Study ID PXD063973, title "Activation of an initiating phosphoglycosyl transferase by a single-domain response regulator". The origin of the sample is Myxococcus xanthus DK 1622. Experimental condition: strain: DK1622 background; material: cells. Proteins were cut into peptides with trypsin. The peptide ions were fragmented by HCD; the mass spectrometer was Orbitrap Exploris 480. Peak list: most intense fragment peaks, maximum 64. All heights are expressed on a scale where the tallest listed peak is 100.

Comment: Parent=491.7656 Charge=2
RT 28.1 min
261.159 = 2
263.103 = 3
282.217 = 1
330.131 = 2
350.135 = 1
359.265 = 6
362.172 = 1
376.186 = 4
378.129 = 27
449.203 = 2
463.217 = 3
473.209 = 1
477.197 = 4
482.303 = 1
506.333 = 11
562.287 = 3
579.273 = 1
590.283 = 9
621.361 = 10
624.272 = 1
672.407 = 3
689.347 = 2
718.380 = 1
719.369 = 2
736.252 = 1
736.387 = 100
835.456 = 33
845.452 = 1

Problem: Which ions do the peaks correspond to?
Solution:
y(3) +LVK 359.265
y(4) +F 506.333
y(5) +D 621.361
y(6) +D 736.387
y(7) +V 835.456
b(3) +FVD 362.172
b(4) +D 477.197
b(5) +F 624.272
y(6)-18 718.380
a(4) 449.203
int. FL 261.159
int. DF 263.103
int. VDD 330.131
int. DFL 376.186
int. DDF 378.129

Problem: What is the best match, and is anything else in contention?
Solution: FVDDFLVK [near certain, 99%]

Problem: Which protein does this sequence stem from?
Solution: Small ribosomal subunit protein uS19 (rpsS, Q1D771), residues 10 to 17.

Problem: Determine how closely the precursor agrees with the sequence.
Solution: theoretical_mz=491.7658; error=-0.5 ppm.

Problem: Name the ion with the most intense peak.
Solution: Peak at m/z 736.387, assigned y(6): the last 6 residues (DDFLVK), charge 1+.

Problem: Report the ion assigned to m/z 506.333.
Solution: Ion y(4) is the peak at m/z 506.333: the last 4 residues (FLVK), charge 1+.